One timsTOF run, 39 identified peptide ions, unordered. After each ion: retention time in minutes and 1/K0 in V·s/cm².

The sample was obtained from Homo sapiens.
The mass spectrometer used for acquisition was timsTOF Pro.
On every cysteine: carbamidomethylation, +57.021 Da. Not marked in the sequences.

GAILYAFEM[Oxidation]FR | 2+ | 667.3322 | 78.9 min | 0.987
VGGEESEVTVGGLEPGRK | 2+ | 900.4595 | 39.9 min | 1.141
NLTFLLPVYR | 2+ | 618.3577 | 84.0 min | 0.912
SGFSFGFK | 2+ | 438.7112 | 57.3 min | 0.771
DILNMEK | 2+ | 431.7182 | 42.8 min | 0.788
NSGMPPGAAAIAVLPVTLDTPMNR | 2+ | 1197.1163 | 93.4 min | 1.287
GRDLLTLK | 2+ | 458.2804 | 34.2 min | 0.845
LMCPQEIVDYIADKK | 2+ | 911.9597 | 78.6 min | 1.109
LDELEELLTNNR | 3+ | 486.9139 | 73.9 min | 0.791
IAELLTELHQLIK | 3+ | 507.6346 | 86.5 min | 0.825
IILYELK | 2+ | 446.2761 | 55.9 min | 0.823
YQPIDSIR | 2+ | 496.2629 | 39.4 min | 0.875
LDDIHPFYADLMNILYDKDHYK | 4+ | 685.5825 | 90.8 min | 0.907
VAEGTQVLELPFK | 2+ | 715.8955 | 72.5 min | 1.005
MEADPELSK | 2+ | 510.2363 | 28.4 min | 0.826
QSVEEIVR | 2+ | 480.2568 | 33.3 min | 0.837
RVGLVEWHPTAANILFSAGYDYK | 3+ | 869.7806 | 78.7 min | 1.003
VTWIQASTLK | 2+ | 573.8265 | 53.5 min | 0.907
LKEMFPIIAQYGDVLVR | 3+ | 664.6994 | 88.6 min | 0.885
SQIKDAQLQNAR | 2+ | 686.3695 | 20.8 min | 0.966
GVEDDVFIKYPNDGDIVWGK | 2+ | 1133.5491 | 76.7 min | 1.258
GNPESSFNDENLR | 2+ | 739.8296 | 37.9 min | 0.956
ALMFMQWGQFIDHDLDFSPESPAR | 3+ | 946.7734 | 103.7 min | 0.993
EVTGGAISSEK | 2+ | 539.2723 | 20.7 min | 0.872
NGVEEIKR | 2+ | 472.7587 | 13.6 min | 0.811
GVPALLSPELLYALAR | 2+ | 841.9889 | 104.9 min | 1.089
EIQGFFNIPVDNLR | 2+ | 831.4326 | 86.9 min | 1.062
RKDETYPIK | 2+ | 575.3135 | 10.5 min | 0.875
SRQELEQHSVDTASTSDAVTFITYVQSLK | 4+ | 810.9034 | 81.1 min | 0.909
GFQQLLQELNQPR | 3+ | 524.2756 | 79.5 min | 0.786
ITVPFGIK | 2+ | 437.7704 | 58.6 min | 0.800
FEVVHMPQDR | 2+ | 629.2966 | 40.6 min | 0.930
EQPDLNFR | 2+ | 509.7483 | 40.2 min | 0.860
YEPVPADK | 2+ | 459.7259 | 22.9 min | 0.781
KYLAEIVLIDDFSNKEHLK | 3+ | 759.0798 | 67.7 min | 1.004
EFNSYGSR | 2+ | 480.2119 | 20.9 min | 0.822
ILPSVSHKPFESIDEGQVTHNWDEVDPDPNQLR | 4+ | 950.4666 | 67.3 min | 1.110
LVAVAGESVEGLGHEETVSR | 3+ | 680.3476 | 50.6 min | 0.955
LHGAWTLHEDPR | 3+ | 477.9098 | 31.7 min | 0.832